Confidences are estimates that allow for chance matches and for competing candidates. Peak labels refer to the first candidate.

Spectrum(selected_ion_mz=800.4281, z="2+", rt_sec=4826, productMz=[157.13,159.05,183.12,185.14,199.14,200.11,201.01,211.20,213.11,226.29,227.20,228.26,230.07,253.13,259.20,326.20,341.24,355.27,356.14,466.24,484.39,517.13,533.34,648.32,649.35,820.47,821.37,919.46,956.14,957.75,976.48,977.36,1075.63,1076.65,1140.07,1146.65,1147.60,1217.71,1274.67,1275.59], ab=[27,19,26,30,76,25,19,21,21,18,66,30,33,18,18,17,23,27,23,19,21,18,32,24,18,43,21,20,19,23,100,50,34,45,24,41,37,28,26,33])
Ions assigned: 533.34 is y4, 648.32 is y5 +D, 820.47 is y7 +GD, 919.46 is y8 +V, 976.48 is y9 +G, 1075.63 is y10 +V, 1146.65 is y11 +A, 1217.71 is y12 +A, 1274.67 is y13 +G, 227.20 is b2 +LL, 326.20 is b3 +V, 157.13 is y1-18, 259.20 is y2-17, 199.14 is a2, 355.27 is a4, 159.05 is imm(W), 821.37 is y7+i, 977.36 is y9+i, 1147.60 is y11+i
Candidates, best first:
- LLVGAAVGVGDDAWTR [confident]
Bonds covered: 10 of 15 | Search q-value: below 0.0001 | Source protein: Inosine-5'-monophosphate dehydrogenase (guaB, I7G4D6) | Taxon: Mycolicibacterium smegmatis | Stretches of unproven order: G10-D11, A13-R16

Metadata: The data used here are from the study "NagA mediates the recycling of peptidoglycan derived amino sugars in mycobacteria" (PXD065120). Organism(s): Mycolicibacterium smegmatis. Recorded for this sample: material: whole cells; medium: Middlebrook 7H9; time: mid-exponential phase (OD600 0.8); genotype: wild type. The digestion used trypsin. Instrument | Orbitrap Fusion. Fragment m/z values are accurate only to about 0.5.